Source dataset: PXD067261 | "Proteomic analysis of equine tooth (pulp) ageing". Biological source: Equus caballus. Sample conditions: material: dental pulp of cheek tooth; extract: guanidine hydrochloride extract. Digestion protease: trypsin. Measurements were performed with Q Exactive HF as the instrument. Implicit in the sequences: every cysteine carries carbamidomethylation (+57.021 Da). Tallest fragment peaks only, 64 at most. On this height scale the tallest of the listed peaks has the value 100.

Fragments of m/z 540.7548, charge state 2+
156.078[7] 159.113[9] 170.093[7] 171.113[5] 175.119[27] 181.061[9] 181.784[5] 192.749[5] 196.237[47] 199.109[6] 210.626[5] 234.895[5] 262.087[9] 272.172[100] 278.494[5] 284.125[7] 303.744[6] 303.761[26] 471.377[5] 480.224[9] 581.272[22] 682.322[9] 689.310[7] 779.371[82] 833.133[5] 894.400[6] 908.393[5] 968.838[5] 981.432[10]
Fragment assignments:
y1 +R 175.119
y4 +SSM 480.224
y5 +T 581.272
y6 +T 682.322
y7 +P 779.371
y8 +D 894.400
y9 +S 981.432
b3-H2O 284.125
a2 159.113
Potential peptides:
1. VSDPTTSSMR, 99%
Explained intensity: 40%; Bond coverage: 7 of 9; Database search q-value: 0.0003; Protein: Collagen alpha-1(XII) chain (COL12A1, A0A3Q2HPX3); Organism: Equus caballus; Precursor neutral mass: 1079.495 Da